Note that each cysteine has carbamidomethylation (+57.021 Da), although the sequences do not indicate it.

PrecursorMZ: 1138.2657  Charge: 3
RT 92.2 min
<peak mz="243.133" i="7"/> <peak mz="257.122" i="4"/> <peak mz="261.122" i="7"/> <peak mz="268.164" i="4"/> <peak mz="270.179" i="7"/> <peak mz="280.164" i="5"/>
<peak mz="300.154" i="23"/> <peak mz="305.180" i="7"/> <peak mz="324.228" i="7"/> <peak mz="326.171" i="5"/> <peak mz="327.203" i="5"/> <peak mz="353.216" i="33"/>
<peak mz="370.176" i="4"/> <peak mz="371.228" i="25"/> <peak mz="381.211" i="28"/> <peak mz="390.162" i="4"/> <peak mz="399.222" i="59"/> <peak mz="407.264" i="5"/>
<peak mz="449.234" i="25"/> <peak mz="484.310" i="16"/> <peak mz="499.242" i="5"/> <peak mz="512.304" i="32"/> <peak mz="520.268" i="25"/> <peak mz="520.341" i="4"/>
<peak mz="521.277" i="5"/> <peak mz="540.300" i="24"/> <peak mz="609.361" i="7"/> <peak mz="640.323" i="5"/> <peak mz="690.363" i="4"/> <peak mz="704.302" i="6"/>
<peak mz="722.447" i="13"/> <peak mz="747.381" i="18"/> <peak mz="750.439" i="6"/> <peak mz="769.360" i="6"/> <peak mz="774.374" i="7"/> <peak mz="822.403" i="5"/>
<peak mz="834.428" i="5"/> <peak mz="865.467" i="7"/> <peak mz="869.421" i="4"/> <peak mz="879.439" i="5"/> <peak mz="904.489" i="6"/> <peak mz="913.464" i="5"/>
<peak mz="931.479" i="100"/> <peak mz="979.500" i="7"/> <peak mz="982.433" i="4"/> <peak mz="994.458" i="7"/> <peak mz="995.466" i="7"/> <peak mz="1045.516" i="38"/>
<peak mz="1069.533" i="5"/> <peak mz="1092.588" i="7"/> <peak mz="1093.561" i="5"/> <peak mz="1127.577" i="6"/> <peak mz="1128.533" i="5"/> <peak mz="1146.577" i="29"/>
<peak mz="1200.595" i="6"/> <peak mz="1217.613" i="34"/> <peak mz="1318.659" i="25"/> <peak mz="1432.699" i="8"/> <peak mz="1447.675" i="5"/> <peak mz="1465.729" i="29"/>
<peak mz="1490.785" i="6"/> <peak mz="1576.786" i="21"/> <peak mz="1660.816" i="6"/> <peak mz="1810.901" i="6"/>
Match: ELGVIPIITDPLDGGLSSGIFTATNPSGGIAGSTGK
Est. probability: 0.90
PTMs: none
Calculated mass: 3411.7773 Da
Precursor error: -0.6 ppm
Backbone bonds with an ion: 17 of 35
Species: Phaeodactylum tricornutum
Observed mass: 3411.775 Da
Residues whose order the peaks leave open: E1-L2, I8-G15, L16-I20, S27-I30, G32-S33, T34-K36
Fragment annotation: b(2) 243.133, internal LGV 270.179, b(3) 300.154, y(3) 305.180, internal IPI 324.228, internal DPL 326.171, a(4) 371.228, b(4)-H2O 381.211, b(4) 399.222, y(5) 449.234, a(5) 484.310, b(5) 512.304, y(6) 520.268, internal PIITD 540.300, b(6) 609.361, b(7) 722.447, y(10) 834.428, y(11)-H2O 913.464, y(11) 931.479, y(12) 1045.516, y(13) 1146.577, y(14)-NH3 1200.595, y(14) 1217.613, y(15) 1318.659, y(16) 1465.729, b(15) 1490.785

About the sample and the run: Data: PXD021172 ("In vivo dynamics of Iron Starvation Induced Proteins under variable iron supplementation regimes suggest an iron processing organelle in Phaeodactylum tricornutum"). The sample originates from Phaeodactylum tricornutum. Enzyme: trypsin. Which instrument? Q Exactive Plus.